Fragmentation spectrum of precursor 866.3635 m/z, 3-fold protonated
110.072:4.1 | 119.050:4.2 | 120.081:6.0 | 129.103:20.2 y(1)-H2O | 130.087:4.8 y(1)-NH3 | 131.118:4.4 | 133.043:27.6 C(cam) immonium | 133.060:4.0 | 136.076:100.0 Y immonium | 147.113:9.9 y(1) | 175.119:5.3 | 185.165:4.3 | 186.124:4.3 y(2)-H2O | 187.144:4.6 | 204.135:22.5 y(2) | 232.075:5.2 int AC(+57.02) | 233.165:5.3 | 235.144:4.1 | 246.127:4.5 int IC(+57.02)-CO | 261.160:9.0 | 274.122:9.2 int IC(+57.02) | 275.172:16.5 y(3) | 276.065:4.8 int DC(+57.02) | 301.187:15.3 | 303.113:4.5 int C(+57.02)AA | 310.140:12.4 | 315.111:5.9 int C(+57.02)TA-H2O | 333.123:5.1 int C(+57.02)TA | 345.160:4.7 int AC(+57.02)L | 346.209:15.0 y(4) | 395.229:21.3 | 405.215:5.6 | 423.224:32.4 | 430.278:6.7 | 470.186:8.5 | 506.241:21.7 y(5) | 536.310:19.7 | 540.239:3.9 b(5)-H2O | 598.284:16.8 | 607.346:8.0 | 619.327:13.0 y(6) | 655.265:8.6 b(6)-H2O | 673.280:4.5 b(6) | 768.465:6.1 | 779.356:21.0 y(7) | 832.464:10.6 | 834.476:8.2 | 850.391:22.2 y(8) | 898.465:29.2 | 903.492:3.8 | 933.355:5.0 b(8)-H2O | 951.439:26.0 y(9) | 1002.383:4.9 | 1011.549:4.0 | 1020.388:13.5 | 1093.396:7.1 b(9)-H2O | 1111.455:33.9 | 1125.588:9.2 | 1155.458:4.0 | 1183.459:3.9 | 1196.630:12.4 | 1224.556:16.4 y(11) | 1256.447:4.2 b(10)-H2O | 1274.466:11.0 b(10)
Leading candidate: EADKNDYDC(+57.02)YVIC(+57.02)TAC(+57.02)LC(+57.02)AAGK
Certainty: almost certain
Modifications: carbamidomethylation on C9, carbamidomethylation on C13, carbamidomethylation on C16 and carbamidomethylation on C18
Monoisotopic mass: 2596.0702 Da
Precursor error: -0.6 ppm
Explained intensity: 55%
Backbone bonds with an ion: 12 of 21
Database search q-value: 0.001
Order not fixed by the main ion series: E1-D6, Y7-Y10, I12-C13

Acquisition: Organisms in this study: Spodoptera frugiperda and Trichoplusia ni. Conditions of this sample: strain: Sf21; material: cells; extract: tryptic peptides, high pH reversed-phase prefractionated; method: MaxQuant Andromeda peak list, HCD FTMS. Peptides were produced with trypsin as the protease. Fragment m/z values are singly charged equivalents where a charge could be assigned, and as recorded otherwise.